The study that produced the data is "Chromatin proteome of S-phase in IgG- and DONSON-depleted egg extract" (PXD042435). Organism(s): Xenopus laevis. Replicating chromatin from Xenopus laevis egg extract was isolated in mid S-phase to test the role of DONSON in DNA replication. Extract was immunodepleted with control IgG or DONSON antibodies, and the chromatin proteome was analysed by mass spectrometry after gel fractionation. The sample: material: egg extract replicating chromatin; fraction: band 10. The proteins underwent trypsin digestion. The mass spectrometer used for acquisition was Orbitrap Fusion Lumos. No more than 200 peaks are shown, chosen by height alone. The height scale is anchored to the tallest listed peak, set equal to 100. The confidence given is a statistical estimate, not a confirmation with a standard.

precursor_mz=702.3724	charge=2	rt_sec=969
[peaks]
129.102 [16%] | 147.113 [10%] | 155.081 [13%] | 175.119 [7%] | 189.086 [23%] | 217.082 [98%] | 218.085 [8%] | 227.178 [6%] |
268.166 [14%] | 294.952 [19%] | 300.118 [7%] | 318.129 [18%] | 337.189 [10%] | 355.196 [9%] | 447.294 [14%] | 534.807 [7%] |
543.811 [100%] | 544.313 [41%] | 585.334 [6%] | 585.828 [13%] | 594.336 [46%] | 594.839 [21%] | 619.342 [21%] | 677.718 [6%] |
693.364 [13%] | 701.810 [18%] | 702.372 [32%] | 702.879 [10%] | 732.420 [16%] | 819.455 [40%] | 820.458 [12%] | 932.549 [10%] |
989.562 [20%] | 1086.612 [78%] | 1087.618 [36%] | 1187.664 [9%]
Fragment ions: [(147.113, "y1"), (447.294, "y4"), (619.342, "y6"), (732.420, "y7"), (819.455, "y8"), (932.549, "y9"), (989.562, "y10"), (1086.612, "y11"), (543.811, "y11++"), (1187.664, "y12"), (594.336, "y12++"), (217.082, "b2"), (318.129, "b3"), (129.102, "y1-H2O"), (534.807, "y11-H2O++"), (585.334, "y12-H2O++"), (585.828, "y12-NH3++"), (300.118, "b3-H2O"), (189.086, "a2"), (693.364, "p-H2O++"), (702.372, "p++"), (155.081, "internal-PG"), (268.166, "internal-PGL"), (355.196, "internal-PGLS"), (218.085, "b2 13C"), (544.313, "y11++ 13C"), (594.839, "y12++ 13C"), (702.879, "p++ 13C"), (820.458, "y8 13C"), (1087.618, "y11 13C")]
Best candidate: SETPGLSIGDTAKK (secure, 99%)
Chemical formula: C59H102N16O23
Calculated mass: 1402.7304 Da
Mass error: -0.1 ppm
Matched intensity: 92%
Bond coverage: 9 of 13
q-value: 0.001
Measured neutral mass: 1402.730 Da
Residues the ladder does not order: S1-E2, G9-D10, T11-K13